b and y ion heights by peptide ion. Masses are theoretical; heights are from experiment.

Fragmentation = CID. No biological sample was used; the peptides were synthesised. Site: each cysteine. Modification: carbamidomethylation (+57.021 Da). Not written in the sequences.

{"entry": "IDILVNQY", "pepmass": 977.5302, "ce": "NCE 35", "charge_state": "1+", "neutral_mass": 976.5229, "ions": [[310.140,0.030,"y2"],[342.202,0.140,"b3"],[424.183,0.240,"y3"],[455.286,0.140,"b4"],[523.251,0.160,"y4"],[554.355,0.420,"b5"],[636.335,0.140,"y5"],[668.398,0.310,"b6"],[749.419,0.110,"y6"],[796.456,1.000,"b7"]]}

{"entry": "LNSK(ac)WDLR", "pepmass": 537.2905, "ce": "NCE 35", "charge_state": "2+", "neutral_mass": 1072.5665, "ions": [[175.119,0.080,"y1"],[228.134,0.260,"b2"],[288.203,0.840,"y2"],[295.158,0.010,"y4^2"],[315.166,0.070,"b3"],[380.211,0.010,"y5^2"],[403.230,0.230,"y3"],[423.727,0.160,"y6^2"],[450.235,0.070,"b7^2"],[480.749,0.350,"y7^2"],[485.272,0.130,"b4"],[589.309,0.870,"y4"],[671.351,0.080,"b5"],[759.415,0.180,"y5"],[786.378,0.510,"b6"],[846.447,1.000,"y6"],[899.462,0.070,"b7"],[960.490,0.240,"y7"]]}

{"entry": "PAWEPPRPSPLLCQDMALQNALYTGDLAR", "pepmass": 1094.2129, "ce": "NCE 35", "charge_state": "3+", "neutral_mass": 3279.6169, "ions": [[355.176,0.020,"b3"],[359.240,0.060,"y3"],[474.267,0.020,"y4"],[484.219,0.210,"b4"],[509.759,0.020,"b9^2"],[531.289,0.070,"y5"],[558.285,0.020,"b10^2"],[581.272,0.060,"b5"],[614.827,0.030,"b11^2"],[632.336,0.220,"y6"],[667.857,0.020,"y12^2"],[671.369,0.030,"b12^2"],[678.325,0.030,"b6"],[751.385,0.030,"b13^2"],[795.400,0.520,"y7"],[815.414,0.140,"b14^2"],[834.426,0.060,"b7"],[872.927,0.140,"b15^2"],[890.438,0.070,"y16^2"],[908.484,0.410,"y8"],[931.478,0.040,"b8"],[938.448,0.210,"b16^2"],[970.454,0.210,"y17^2"],[973.966,0.380,"b17^2"],[979.521,0.410,"y9"],[1018.510,0.060,"b9"],[1026.996,0.070,"y18^2"],[1030.508,0.480,"b18^2"],[1083.538,0.060,"y19^2"],[1115.563,0.010,"b10"],[1132.064,0.030,"y20^2"],[1151.559,0.170,"b20^2"],[1175.580,0.080,"y21^2"],[1187.078,0.450,"b21^2"],[1221.622,0.350,"y11"],[1224.107,0.030,"y22^2"],[1228.647,0.120,"b11"],[1243.620,0.270,"b22^2"],[1302.157,0.040,"y23^2"],[1325.151,0.200,"b23^2"],[1334.706,0.270,"y12"],[1341.731,0.110,"b12"],[1350.683,0.040,"y24^2"],[1375.675,0.160,"b24^2"],[1399.210,1.000,"y25^2"],[1404.186,0.030,"b25^2"],[1405.743,0.170,"y13"],[1461.699,0.050,"b26^2"],[1463.731,0.140,"y26^2"],[1501.762,0.060,"b13"],[1518.241,0.140,"b27^2"],[1536.784,0.100,"y14"],[1553.760,0.080,"b28^2"],[1556.771,0.080,"y27^2"],[1629.821,0.020,"b14"],[1651.811,0.060,"y15"],[1744.848,0.030,"b15"],[1779.869,0.010,"y16"]]}

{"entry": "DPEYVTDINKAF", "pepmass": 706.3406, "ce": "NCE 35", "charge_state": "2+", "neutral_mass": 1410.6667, "ions": [[237.123,0.040,"y2"],[342.130,0.070,"b3"],[365.218,0.020,"y3"],[479.261,0.070,"y4"],[505.193,0.100,"b4"],[588.283,0.110,"b10^2"],[592.345,0.060,"y5"],[600.301,0.020,"y10^2"],[604.261,0.200,"b5"],[623.801,1.000,"b11^2"],[648.827,0.030,"y11^2"],[808.420,0.200,"y7"],[820.336,0.050,"b7"],[907.488,0.150,"y8"],[933.420,0.130,"b8"],[1047.463,0.080,"b9"],[1070.552,0.070,"y9"],[1175.558,0.120,"b10"],[1246.595,0.210,"b11"]]}

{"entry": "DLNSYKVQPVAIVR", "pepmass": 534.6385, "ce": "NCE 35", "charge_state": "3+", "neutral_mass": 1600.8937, "ions": [[175.119,0.026,"y1"],[229.118,0.260,"b2"],[274.187,0.052,"y2"],[327.719,0.688,"y6^2"],[343.161,0.065,"b3"],[361.179,0.013,"b6^2"],[387.271,0.104,"y3"],[391.748,0.078,"y7^2"],[410.714,0.026,"b7^2"],[430.193,0.104,"b4"],[441.282,0.039,"y8^2"],[458.309,0.624,"y4"],[474.743,0.520,"b8^2"],[505.329,0.091,"y9^2"],[523.269,0.493,"b9^2"],[557.377,0.065,"y5"],[572.803,0.143,"b10^2"],[586.861,0.195,"y10^2"],[593.257,0.039,"b5"],[608.322,0.065,"b11^2"],[630.377,0.364,"y11^2"],[654.430,0.961,"y6"],[687.399,1.000,"y12^2"],[714.398,0.013,"b13^2"],[721.352,0.052,"b6"],[743.941,0.013,"y13^2"],[782.488,0.013,"y7"],[820.420,0.143,"b7"],[948.479,0.247,"b8"]]}

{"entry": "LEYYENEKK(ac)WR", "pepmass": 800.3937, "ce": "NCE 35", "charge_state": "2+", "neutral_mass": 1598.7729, "ions": [[243.134,0.040,"b2"],[361.198,0.140,"y2"],[406.197,0.080,"b3"],[516.267,0.030,"y7^2"],[531.304,0.280,"y3"],[535.245,0.020,"b8^2"],[569.261,0.020,"b4"],[597.799,0.220,"y8^2"],[659.399,0.290,"y4"],[679.330,1.000,"y9^2"],[698.303,0.040,"b5"],[743.852,0.120,"y10^2"],[788.441,0.090,"y5"],[812.346,0.010,"b6"],[902.484,0.360,"y6"],[941.389,0.060,"b7"],[1031.527,0.270,"y7"],[1069.484,0.030,"b8"],[1194.590,0.200,"y8"],[1239.589,0.080,"b9"],[1357.654,0.100,"y9"],[1425.668,0.080,"b10"]]}

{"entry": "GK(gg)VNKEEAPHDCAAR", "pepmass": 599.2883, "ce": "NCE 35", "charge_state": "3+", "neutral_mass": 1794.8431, "ions": [[175.119,0.020,"y1"],[246.156,0.020,"y2"],[300.167,0.130,"b2"],[317.193,0.030,"y3"],[365.158,0.820,"y6^2"],[385.711,0.010,"b6^2"],[399.235,0.140,"b3"],[413.685,1.000,"y7^2"],[449.203,0.550,"y8^2"],[450.233,0.060,"b7^2"],[477.224,0.430,"y4"],[485.751,0.120,"b8^2"],[513.278,0.230,"b4"],[534.278,0.080,"b9^2"],[578.246,0.140,"y10^2"],[592.251,0.580,"y5"],[602.807,0.030,"b10^2"],[641.373,0.030,"b5"],[642.294,0.320,"y11^2"],[660.321,0.120,"b11^2"],[699.315,0.460,"y12^2"],[729.310,0.360,"y6"],[740.336,0.130,"b12^2"],[748.849,0.870,"y13^2"],[770.416,0.130,"b6"],[775.854,0.060,"b13^2"],[811.373,0.140,"b14^2"],[826.362,0.530,"y7"],[869.918,0.010,"y14^2"],[897.400,0.100,"y8"],[899.458,0.380,"b7"],[970.495,0.450,"b8"],[1026.442,0.080,"y9"],[1155.485,0.040,"y10"]]}

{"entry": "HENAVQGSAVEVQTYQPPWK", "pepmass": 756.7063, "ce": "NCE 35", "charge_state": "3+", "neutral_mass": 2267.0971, "ions": [[430.245,0.010,"y3"],[447.707,0.020,"b9^2"],[497.241,0.040,"b10^2"],[524.267,0.020,"y8^2"],[527.298,0.730,"y4"],[551.257,0.040,"b5"],[561.762,0.090,"b11^2"],[573.801,0.020,"y9^2"],[611.297,0.130,"b12^2"],[638.322,0.020,"y10^2"],[655.356,0.100,"y5"],[675.326,0.070,"b13^2"],[679.316,0.030,"b6"],[687.856,0.020,"y11^2"],[723.375,0.020,"y12^2"],[725.850,0.260,"b14^2"],[736.337,0.030,"b7"],[807.381,0.140,"b15^2"],[818.420,0.160,"y6"],[823.369,0.020,"b8"],[871.411,1.000,"b16^2"],[894.406,0.050,"b9"],[919.467,0.110,"y7"],[993.475,0.060,"b10"],[1047.526,0.070,"y8"],[1061.503,0.170,"b19^2"],[1122.517,0.060,"b11"],[1146.594,0.020,"y9"],[1221.586,0.050,"b12"],[1275.637,0.010,"y10"],[1349.644,0.020,"b13"]]}

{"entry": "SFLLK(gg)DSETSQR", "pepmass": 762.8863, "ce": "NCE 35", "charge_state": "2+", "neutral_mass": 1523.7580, "ions": [[235.108,0.090,"b2"],[303.178,0.090,"y2"],[348.192,0.300,"b3"],[390.210,0.190,"y3"],[461.276,0.130,"b4"],[491.257,0.390,"y4"],[532.752,0.180,"y8^2"],[589.294,0.460,"y9^2"],[620.300,0.140,"y5"],[645.836,0.750,"y10^2"],[675.830,0.030,"b11^2"],[703.414,0.380,"b5"],[707.332,0.390,"y6"],[719.370,0.040,"y11^2"],[818.441,0.190,"b6"],[822.359,1.000,"y7"],[905.473,0.070,"b7"],[1034.515,0.180,"b8"],[1064.497,0.650,"y8"],[1135.563,0.140,"b9"],[1177.581,0.180,"y9"],[1222.595,0.050,"b10"],[1290.665,0.040,"y10"],[1350.654,0.050,"b11"]]}

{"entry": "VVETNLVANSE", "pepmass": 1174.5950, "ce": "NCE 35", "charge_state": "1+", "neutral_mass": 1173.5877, "ions": [[420.173,0.020,"y4"],[519.241,0.030,"y5"],[543.277,0.020,"b5"],[632.325,0.050,"y6"],[656.361,0.440,"b6"],[746.368,0.060,"y7"],[755.430,0.740,"b7"],[826.467,0.490,"b8"],[847.416,0.100,"y8"],[940.510,0.680,"b9"],[976.458,0.150,"y9"],[1027.542,1.000,"b10"]]}

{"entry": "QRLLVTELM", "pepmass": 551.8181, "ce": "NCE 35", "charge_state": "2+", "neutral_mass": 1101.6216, "ions": [[263.142,0.200,"y2"],[285.167,0.030,"b2"],[356.229,0.010,"b6^2"],[392.185,0.050,"y3"],[398.251,0.040,"b3"],[420.751,0.340,"b7^2"],[477.293,1.000,"b8^2"],[493.233,0.260,"y4"],[511.335,0.120,"b4"],[592.301,0.060,"y5"],[610.404,0.450,"b5"],[705.385,0.010,"y6"],[711.451,0.130,"b6"],[818.469,0.020,"y7"],[840.494,0.490,"b7"],[953.578,0.230,"b8"]]}

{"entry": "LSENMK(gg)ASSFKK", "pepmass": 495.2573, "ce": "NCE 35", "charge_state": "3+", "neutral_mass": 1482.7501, "ions": [[201.123,0.050,"b2"],[422.276,0.030,"y3"],[444.209,0.010,"b4"],[444.716,0.010,"b7^2"],[455.261,0.040,"y7^2"],[509.308,0.010,"y4"],[520.781,0.030,"y8^2"],[575.249,0.010,"b5"],[577.803,0.070,"y9^2"],[596.340,0.040,"y5"],[605.282,0.020,"b10^2"],[642.324,0.380,"y10^2"],[667.377,0.040,"y6"],[669.330,0.030,"b11^2"],[685.840,1.000,"y11^2"]]}

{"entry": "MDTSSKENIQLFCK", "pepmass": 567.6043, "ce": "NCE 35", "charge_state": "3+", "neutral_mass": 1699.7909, "ions": [[247.075,0.120,"b2"],[307.143,0.060,"y2"],[348.122,0.080,"b3"],[390.166,0.010,"b7^2"],[404.723,0.030,"y6^2"],[435.154,0.020,"b4"],[454.212,0.150,"y3"],[461.744,0.040,"y7^2"],[503.729,0.050,"b9^2"],[522.186,0.010,"b5"],[590.313,0.030,"y9^2"],[624.300,0.040,"b11^2"],[633.829,0.150,"y10^2"],[677.345,0.230,"y11^2"],[695.354,0.190,"y5"],[697.835,0.030,"b12^2"],[727.869,1.000,"y12^2"],[777.850,0.090,"b13^2"],[785.383,0.630,"y13^2"],[893.367,0.030,"b8"],[1006.451,0.030,"b9"]]}